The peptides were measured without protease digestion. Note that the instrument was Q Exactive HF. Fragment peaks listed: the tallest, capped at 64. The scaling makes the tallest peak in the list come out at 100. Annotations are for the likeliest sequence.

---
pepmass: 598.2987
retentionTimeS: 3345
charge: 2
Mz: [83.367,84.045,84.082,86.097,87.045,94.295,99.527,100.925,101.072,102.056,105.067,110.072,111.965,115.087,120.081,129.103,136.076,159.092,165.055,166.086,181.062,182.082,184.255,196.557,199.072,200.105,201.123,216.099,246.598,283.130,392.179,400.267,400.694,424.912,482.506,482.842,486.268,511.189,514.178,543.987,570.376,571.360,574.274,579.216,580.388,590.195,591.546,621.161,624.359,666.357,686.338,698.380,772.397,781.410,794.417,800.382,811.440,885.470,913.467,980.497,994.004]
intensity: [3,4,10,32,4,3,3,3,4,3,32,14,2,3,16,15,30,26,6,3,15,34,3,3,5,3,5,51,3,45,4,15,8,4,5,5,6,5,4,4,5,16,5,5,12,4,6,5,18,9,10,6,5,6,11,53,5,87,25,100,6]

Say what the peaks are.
{"182.082": "y_1 +Y", "283.130": "y_2 +T", "666.357": "y_5 +RNI", "794.417": "y_6 +Q", "980.497": "y_7 +W", "216.099": "b_2 +SQ", "686.338": "b_5 +WQR", "800.382": "b_6 +N", "400.694": "b_6^2+", "913.467": "b_7 +I", "199.072": "b_2-NH3", "392.179": "b_6-NH3^2+", "885.470": "a_7", "84.045": "imm(Q-NH3)", "86.097": "imm(L/I)", "101.072": "imm(Q)", "136.076": "imm(Y)", "159.092": "imm(W)"}

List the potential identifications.
SQWQRNITY (confidence 99%)

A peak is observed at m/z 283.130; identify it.
The peak at m/z 283.130 is y_2: the last 2 residues (TY), charge 1+.

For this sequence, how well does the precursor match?
That is an error of +3.9 ppm, since the calculated m/z is 598.2964.